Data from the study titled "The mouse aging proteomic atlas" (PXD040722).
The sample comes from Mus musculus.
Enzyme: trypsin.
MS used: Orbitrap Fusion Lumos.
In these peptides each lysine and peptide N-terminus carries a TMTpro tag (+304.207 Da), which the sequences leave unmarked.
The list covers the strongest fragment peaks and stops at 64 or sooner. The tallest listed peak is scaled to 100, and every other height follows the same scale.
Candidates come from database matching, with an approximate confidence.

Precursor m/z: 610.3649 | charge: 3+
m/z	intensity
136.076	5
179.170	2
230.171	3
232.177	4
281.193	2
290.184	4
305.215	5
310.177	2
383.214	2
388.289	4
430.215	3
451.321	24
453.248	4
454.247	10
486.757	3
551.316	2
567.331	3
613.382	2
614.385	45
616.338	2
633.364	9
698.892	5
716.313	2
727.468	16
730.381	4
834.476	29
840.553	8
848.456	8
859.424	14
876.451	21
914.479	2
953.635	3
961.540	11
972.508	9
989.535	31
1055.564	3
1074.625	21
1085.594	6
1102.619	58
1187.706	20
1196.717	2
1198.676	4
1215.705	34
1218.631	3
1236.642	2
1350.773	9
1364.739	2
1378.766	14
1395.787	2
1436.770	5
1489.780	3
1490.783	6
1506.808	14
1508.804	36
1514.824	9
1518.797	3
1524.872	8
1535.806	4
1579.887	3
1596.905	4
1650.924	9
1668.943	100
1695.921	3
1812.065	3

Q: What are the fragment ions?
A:
451.321	y1 +K
614.385	y2 +Y
727.468	y3 +I
840.553	y4 +L
953.635	y5 +L
1196.717	y7 +NE
633.364	b3 +GRD
876.451	b5 +NE
989.535	b6 +L
1102.619	b7 +L
1215.705	b8 +I
1378.766	b9 +Y
616.338	b3-NH3
730.381	b4-NH3
859.424	b5-NH3
430.215	b5-NH3^2
972.508	b6-NH3
486.757	b6-NH3^2
1085.594	b7-NH3
1198.676	b8-NH3
848.456	a5
961.540	a6
1074.625	a7
1187.706	a8
1350.773	a9
136.076	imm Y
305.215	cleaved tag

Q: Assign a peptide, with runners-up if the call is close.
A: GRDNELLIYK (very high)

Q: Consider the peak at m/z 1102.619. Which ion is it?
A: Identity of m/z 1102.619: b7 - the first 7 residues (GRDNELL), charge 1+.

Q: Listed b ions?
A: b3, b5, b6, b7, b8 and b9.

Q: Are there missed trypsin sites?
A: The peptide has 1, after R2.